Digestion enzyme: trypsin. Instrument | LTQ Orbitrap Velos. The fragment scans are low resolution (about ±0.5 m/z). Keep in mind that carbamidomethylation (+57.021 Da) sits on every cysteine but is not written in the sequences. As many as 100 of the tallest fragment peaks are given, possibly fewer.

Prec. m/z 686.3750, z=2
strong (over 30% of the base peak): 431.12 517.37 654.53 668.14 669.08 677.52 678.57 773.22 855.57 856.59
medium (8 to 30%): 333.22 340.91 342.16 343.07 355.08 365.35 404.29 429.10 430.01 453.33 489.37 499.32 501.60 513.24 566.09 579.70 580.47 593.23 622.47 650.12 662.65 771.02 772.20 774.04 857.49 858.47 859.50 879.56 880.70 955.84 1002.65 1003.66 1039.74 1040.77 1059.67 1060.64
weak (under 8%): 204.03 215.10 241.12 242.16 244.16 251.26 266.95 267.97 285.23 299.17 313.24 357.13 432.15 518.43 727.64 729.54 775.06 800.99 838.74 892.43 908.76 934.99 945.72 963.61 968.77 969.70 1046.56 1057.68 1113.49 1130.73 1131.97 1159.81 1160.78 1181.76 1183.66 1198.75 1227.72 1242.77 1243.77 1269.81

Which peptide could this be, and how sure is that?
GALAGM(+15.99)PLQLAGTR (99%)

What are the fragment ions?
b3 = 242.16, a4 = 285.23, b4 = 313.24, y3 = 333.22, y4 = 404.29, a6 = 489.37, b6-H2O = 499.32, y5 or b6 = 517.37, y11 2+ = 566.09, y12 2+ = 622.47, parent-H2O 2+ = 677.52, y8 = 855.57, y8 13C = 856.59, y9 = 1002.65, y9 13C = 1003.66, b11 = 1039.74, y10 = 1059.67, y10 13C = 1060.64, y11 = 1130.73

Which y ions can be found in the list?
y3, y4, y8, y9, y10, y11 and y12.